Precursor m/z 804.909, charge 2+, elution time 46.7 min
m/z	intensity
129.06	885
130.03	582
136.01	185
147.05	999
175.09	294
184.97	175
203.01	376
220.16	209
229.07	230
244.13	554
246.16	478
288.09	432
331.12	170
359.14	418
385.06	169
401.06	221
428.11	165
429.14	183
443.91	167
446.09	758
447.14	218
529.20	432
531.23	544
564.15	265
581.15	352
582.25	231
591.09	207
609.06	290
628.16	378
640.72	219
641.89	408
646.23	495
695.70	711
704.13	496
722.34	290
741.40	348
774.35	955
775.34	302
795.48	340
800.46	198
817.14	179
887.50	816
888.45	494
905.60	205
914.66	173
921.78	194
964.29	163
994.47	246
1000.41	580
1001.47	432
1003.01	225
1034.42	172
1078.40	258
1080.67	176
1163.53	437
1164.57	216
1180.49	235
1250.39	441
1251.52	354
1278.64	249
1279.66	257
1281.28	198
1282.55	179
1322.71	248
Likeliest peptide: SDQDYLLKDGDLVK (99%)
Modified residues: none
Formula: C70H113N17O26
Explained intensity: 63%
Bonds covered: 11 of 13
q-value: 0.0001
Measured neutral mass: 1607.803 Da
Residues the ladder does not order: S1-D2, G10-D11
Ions assigned: 129.06 y1-H2O; 136.01 Imm-Y; 147.05 y1; 175.09 a2; 184.97 b2-H2O; 203.01 b2; 229.07 y2-NH3; 246.16 y2; 331.12 b3; 359.14 y3; 428.11 b4-H2O; 429.14 b4-NH3; 446.09 b4; 447.14 b4 M+1; 531.23 y5; 581.15 a5; 591.09 b5-H2O; 609.06 b5; 646.23 y6; 704.13 b6-H2O or y12^2; 722.34 b6; 774.35 y7; 775.34 y7 M+1; 795.48 prec-H2O^2; 887.50 y8; 888.45 y8 M+1; 1000.41 y9; 1001.47 y9 M+1; 1078.40 b9; 1163.53 y10; 1164.57 y10 M+1; 1250.39 b11; 1251.52 b11 M+1; 1278.64 y11

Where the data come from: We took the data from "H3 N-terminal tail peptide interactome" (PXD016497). Source species: Xenopus laevis. Experimental condition: material: egg extract; extract: biotinylated H3.3 N-terminal tail peptide pull-down, streptavidin beads. Digestion was done with trypsin. Acquisition: HCD on Orbitrap Fusion. MS2 resolution: low (0.5 m/z tolerance).